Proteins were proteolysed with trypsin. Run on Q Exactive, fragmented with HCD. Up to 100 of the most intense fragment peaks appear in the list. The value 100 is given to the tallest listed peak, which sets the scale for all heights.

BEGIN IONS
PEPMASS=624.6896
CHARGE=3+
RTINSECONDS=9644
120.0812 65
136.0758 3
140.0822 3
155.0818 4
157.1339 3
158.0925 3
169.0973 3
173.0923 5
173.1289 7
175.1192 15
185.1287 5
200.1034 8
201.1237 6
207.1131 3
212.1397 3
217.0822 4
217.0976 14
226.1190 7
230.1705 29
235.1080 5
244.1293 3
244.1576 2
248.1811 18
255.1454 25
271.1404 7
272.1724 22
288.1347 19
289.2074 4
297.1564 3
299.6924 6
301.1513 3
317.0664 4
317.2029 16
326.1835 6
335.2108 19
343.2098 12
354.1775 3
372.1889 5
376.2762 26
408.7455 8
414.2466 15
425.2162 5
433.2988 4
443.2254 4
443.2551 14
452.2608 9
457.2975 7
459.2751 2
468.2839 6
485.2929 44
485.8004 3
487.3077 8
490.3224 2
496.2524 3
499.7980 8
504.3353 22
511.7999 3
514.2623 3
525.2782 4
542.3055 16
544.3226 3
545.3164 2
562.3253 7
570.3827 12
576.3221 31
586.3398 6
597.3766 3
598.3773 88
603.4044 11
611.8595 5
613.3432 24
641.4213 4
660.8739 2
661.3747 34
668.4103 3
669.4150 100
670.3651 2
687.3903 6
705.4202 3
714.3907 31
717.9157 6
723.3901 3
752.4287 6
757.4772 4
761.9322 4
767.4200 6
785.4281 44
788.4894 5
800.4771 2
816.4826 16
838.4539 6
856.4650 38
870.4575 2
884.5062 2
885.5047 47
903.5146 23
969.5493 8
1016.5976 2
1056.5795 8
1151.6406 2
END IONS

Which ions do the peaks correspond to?
* 175.1192 = y1
* 272.1724 = y2
* 343.2098 = y3
* 414.2466 = y4
* 542.3055 = y5
* 613.3432 = y6
* 714.3907 = y7
* 785.4281 = y8
* 856.4650 = y9
* 969.5493 = y10
* 1056.5795 = y11
* 317.2029 = b1
* 485.2929 = b3
* 598.3773 = b4
* 669.4150 = b5
* 816.4826 = b6
* 903.5146 = b7
* 1016.5976 = b8
* 158.0925 = y1-NH3
* 255.1454 = y2-NH3
* 326.1835 = y3-NH3
* 525.2782 = y5-NH3
* 767.4200 = y8-H2O
* 838.4539 = y9-H2O
* 885.5047 = b7-H2O
* 289.2074 = a1
* 457.2975 = a3
* 570.3827 = a4
* 641.4213 = a5
* 788.4894 = a6
* 155.0818 = int(AT-H2O)
* 157.1339 = int(AL-CO)
* 169.0973 = int(PA)
* 173.0923 = int(AT)
* 173.1289 = int(SL-CO)
* 185.1287 = int(AL)
* 200.1034 = int(AQ)
* 201.1237 = int(SL)
* 207.1131 = int(FS-CO)
* 217.0976 = int(FS-H2O)
* 226.1190 = int(AAT-H2O)
* 235.1080 = int(FS)
* 244.1293 = int(AAT)
* 271.1404 = int(AQA)
* 301.1513 = int(TAQ)
* 372.1889 = int(ATAQ)
* 120.0812 = immonium F
* 230.1705 = tag ion

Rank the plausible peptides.
1. (tmt)-SPALAFSLAATAQAAPR (prob. 99%)

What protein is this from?
KH domain-containing RNA-binding protein QKI (QKI, Q96PU8), residues 211 to 227.

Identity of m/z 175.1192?
Peak at m/z 175.1192, assigned y1: the last residue (R), charge 1+.

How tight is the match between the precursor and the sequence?
Calculated m/z: 624.6895; error: +0.1 ppm.

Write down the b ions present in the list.
b1, b3, b4, b5, b6, b7 and b8.